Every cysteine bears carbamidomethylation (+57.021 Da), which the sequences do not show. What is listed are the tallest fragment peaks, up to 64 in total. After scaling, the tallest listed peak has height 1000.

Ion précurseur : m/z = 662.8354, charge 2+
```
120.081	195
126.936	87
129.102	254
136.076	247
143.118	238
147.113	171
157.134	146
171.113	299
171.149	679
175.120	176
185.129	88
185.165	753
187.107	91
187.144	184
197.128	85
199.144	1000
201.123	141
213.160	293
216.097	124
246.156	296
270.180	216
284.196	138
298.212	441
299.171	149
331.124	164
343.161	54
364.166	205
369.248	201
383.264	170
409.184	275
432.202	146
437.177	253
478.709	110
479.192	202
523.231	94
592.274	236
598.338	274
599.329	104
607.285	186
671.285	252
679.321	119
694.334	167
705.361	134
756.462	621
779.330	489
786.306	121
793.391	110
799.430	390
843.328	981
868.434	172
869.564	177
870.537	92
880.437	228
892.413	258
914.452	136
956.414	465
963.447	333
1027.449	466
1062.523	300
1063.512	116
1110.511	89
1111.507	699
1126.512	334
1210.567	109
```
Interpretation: VVVALGDYM(ox)DAR
Assignment confidence: 99%
Modified residues: oxidation on M9; Elemental formula: C57H93N15O19S; Monoisotopic mass: 1323.6493 Da; Precursor error: +5.3 ppm; Backbone bonds with an ion: 8 of 11; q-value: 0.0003; Stretches of unproven order: Y8-D10
Assigned peaks: 136.076 = immonium Y | 171.149 = a_2 | 175.120 = y_1 | 199.144 = b_2 | 246.156 = y_2 | 270.180 = internal VVA | 284.196 = internal VAL | 298.212 = b_3 | 369.248 = b_4 | 383.264 = internal VVAL | 478.709 = y_8^2 | 607.285 = y_5-CH4SO | 671.285 = y_5 | 779.330 = y_7-CH4SO | 786.306 = y_6 | 799.430 = b_8-H2O | 843.328 = y_7 | 892.413 = y_8-CH4SO | 956.414 = y_8 | 963.447 = y_9-CH4SO | 1027.449 = y_9 | 1062.523 = y_10-CH4SO | 1126.512 = y_10

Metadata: Peptides were generated by digestion with trypsin. Frag. method: HCD.